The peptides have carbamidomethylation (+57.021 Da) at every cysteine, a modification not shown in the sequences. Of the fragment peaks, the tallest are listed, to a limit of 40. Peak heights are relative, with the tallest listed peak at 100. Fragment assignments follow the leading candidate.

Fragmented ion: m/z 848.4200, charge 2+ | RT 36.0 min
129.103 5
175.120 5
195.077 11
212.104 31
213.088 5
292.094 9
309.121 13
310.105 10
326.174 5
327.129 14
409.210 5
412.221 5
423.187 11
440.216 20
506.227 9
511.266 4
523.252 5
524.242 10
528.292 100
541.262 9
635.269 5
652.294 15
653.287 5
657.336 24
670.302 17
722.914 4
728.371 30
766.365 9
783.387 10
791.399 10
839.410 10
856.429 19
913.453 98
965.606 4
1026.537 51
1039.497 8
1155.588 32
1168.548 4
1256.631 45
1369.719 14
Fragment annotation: [(175.120, "y1"), (528.292, "y4"), (657.336, "y5"), (728.371, "y6"), (856.429, "y7"), (913.453, "y8"), (1026.537, "y9"), (1155.588, "y10"), (1256.631, "y11"), (1369.719, "y12"), (791.399, "y14^2"), (212.104, "b2"), (327.129, "b3"), (440.216, "b4"), (541.262, "b5"), (670.302, "b6"), (783.387, "b7"), (1039.497, "b10"), (1168.548, "b11"), (511.266, "y4-NH3"), (195.077, "b2-NH3"), (309.121, "b3-H2O"), (310.105, "b3-NH3"), (423.187, "b4-NH3"), (523.252, "b5-H2O"), (524.242, "b5-NH3"), (652.294, "b6-H2O"), (653.287, "b6-NH3"), (766.365, "b7-NH3"), (412.221, "a4"), (839.410, "precursor-H2O^2"), (213.088, "internal PD"), (326.174, "internal PDL")]
Peptide call: NPDLTELGQAEPQQR (very strong, 99%)
PTMs: none; Molecular formula: C70H114N22O27; Precursor mass error: +1.8 ppm; Matched intensity: 94%; Backbone bonds with an ion: 12 of 14; Protein's organism: Homo sapiens; Stretches of unproven order: P12-Q14

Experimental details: The sample under study is from Homo sapiens. Acquired with HCD fragmentation.